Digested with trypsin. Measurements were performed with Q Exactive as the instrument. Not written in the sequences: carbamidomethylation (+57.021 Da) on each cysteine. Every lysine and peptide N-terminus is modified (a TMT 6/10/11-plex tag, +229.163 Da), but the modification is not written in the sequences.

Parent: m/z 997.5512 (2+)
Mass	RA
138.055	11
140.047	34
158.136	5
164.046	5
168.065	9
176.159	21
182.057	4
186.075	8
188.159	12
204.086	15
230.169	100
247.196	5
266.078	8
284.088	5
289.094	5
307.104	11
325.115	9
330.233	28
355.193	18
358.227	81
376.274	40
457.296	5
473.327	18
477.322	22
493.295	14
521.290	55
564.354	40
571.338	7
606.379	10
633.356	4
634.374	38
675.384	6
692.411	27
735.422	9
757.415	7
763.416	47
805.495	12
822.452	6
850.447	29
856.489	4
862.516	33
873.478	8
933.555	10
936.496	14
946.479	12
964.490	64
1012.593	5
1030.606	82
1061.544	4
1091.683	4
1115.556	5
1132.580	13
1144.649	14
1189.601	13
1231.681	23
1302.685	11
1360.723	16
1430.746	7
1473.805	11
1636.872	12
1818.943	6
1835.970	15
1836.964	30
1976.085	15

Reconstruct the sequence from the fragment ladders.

A precursor at m/z 997.5512 with charge 2+ means a neutral mass of 1993.088 Da.

With water plus a proton (19.018) as the starting point, the y ladder from the C-terminus reads:
y1 376.274: +357.256 = K(+229.16)
y2 477.322: +101.048 = T
y3 564.354: +87.032 = S
y4 692.411: +128.057 = Q
y5 805.495: +113.084 = L/I
y6 862.516: +57.021 = G
y7 933.555: +71.039 = A
y8 1030.606: +97.051 = P
y9 1144.649: +114.043 = N
y10 1231.681: +87.032 = S
y11 1360.723: +129.042 = E
y12 1473.805: +113.082 = L/I
y13 1636.872: +163.067 = Y
Last y ion to whole peptide (MH+): 357.22 = Q with the terminal +229.16

b ladder as read from the N-terminus, with a proton (1.007) as the base:
b1 358.227: +357.220 = Q with the terminal +229.16
b2 521.290: +163.063 = Y
b3 634.374: +113.084 = L/I
b4 763.416: +129.042 = E
b5 850.447: +87.031 = S
b6 964.490: +114.043 = N
b7 1061.544: +97.054 = P
b8 1132.580: +71.036 = A
b9 1189.601: +57.021 = G
b10 1302.685: +113.084 = L/I
b11 1430.746: +128.061 = Q
What is left from the last b ion to MH+ less water: 545.34 = a gap, not read here

The peptide that matches is QYLESNPAGLQSTK, with a calculated mass of 1993.089 Da. The ladders do not distinguish L from I.

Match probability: 99%
Interpreted peaks: 230.169 is whole tag | 330.233 is a1 | 358.227 is b1 | 376.274 is y1 | 477.322 is y2 | 493.295 is a2 | 521.290 is b2 | 564.354 is y3 | 606.379 is a3 | 634.374 is b3 | 675.384 is y4-NH3 | 692.411 is y4 | 735.422 is a4 | 763.416 is b4 | 805.495 is y5 | 822.452 is a5 | 850.447 is b5 | 862.516 is y6 | 933.555 is y7 | 936.496 is a6 | 946.479 is b6-H2O | 964.490 is b6 | 1012.593 is y8-H2O | 1030.606 is y8 | 1061.544 is b7 | 1115.556 is b8-NH3 | 1132.580 is b8 | 1144.649 is y9 | 1189.601 is b9 | 1231.681 is y10 | 1302.685 is b10 | 1360.723 is y11 | 1430.746 is b11 | 1473.805 is y12 | 1636.872 is y13